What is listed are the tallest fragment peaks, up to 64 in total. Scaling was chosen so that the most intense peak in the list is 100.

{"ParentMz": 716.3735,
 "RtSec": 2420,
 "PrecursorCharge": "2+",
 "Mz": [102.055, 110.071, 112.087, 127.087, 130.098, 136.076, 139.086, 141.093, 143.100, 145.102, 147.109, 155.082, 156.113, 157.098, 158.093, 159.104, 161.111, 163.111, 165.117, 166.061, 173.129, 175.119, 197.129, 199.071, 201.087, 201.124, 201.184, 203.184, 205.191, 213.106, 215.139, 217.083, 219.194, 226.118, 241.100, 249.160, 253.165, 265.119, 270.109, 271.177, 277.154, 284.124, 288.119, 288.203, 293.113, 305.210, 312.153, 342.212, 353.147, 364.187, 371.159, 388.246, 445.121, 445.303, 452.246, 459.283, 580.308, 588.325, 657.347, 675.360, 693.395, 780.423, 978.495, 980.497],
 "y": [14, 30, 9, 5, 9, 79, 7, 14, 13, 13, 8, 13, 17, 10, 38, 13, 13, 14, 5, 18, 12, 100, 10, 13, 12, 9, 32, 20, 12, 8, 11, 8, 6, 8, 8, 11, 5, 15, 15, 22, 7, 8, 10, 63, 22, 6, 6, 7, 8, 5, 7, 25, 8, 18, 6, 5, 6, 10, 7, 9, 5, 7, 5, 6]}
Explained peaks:
- 102.055: Imm-E
- 112.087: Imm-R-NH3
- 136.076: Imm-Y
- 158.093: y_1-NH3
- 175.119: y_1
- 270.109: internal AES-H2O
- 271.177: y_2-NH3
- 288.119: internal AES
- 288.203: y_2
- 305.210: cleaved tag
- 364.187: internal SLY
- 452.246: b_1
- 459.283: b_2-CH4SO
- 580.308: y_4
- 588.325: b_3-CH4SO
- 675.360: b_4-CH4SO
- 693.395: y_5
- 780.423: y_6
- 980.497: y_8
Plausible peptides:
#1 [iTRAQ8plex]-M[Oxidation]AESLYEIR [99%]
Modifications: an iTRAQ 8-plex tag on the N-terminus and oxidation on M1; Chemical formula: C55[13C]7H102N15[15N]O20S; Share of listed intensity explained: 44%; Cleavages seen: 6 of 8; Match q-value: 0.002; Neutral mass: 1430.732 Da

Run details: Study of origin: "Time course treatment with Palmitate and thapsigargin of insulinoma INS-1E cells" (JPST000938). Species sampled: Rattus rattus. Sample details: material: INS-1E insulinoma cells; strain: INS-1E. The digest was prepared with trypsin. Fragmentation: HCD; instrument: LTQ Orbitrap Velos.